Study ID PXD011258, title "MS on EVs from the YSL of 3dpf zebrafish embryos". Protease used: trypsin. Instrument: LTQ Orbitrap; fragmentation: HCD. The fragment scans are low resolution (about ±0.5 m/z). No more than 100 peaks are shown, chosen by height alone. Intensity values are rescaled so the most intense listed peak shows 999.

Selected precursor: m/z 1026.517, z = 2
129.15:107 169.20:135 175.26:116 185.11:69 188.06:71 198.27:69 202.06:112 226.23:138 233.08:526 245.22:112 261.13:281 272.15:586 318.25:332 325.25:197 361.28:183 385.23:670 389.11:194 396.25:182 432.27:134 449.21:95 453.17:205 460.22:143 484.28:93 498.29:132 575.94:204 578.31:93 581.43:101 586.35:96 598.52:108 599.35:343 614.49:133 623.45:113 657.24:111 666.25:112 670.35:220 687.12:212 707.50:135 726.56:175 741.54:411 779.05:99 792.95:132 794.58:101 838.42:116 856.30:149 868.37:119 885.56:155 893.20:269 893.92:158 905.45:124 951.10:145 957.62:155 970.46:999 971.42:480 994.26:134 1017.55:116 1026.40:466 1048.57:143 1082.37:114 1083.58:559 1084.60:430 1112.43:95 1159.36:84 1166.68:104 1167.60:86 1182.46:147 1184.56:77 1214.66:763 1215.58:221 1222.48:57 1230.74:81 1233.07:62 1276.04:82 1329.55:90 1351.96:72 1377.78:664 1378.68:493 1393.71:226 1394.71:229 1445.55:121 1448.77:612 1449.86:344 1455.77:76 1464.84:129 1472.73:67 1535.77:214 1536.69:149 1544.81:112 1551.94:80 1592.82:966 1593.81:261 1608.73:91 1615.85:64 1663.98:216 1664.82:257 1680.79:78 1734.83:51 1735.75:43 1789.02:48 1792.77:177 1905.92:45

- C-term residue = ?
  R, arginine.

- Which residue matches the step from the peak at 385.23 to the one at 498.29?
  The gap amounts to 113.06; the matching residue is leucine or isoleucine (L/I) at residue mass 113.08.

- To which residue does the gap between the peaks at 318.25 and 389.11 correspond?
  Delta = 70.86; match: alanine (A) (residue mass 71.04).

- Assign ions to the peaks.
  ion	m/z
y1+	175.26
y2+	272.15
y3+	385.23
y4+	498.29
y5+	599.35
y6+	670.35
y7+	741.54
y9+	970.46
y10+	1083.58
y11+	1214.66
y12+	1377.78
y13+	1448.77
y14+	1535.77
y15+	1592.82
y16+	1663.98
y17+	1734.83
b2+	261.13
b3+	318.25
b4+	389.11
b5+	460.22
b9+	838.42
b11+	1082.37
y5-H2O+	581.43
b7-H2O+	586.35
b8-H2O+	657.24
a2+	233.08
a4+	361.28
a5+	432.27
precursor-H2O++	1017.55
y9+ isotope	971.42
y10+ isotope	1084.60
y11+ isotope	1215.58
y12+ isotope	1378.68
y13+ isotope	1449.86
y15+ isotope	1593.81
y16+ isotope	1664.82
y17+ isotope	1735.75

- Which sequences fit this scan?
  {"M[Oxidation]IGAAGSAYMINDAATILPR": 0.99}

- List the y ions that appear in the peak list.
  y1, y2, y3, y4, y5, y6, y7, y9, y10, y11, y12, y13, y14, y15, y16 and y17.

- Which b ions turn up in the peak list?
  b2, b3, b4, b5, b9 and b11.

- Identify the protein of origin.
  Vitellogenin 2 (vtg2, Q1MTC4), residues 641 to 660; the same sequence is also encoded elsewhere (other genes: 6).

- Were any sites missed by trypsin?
  No, none.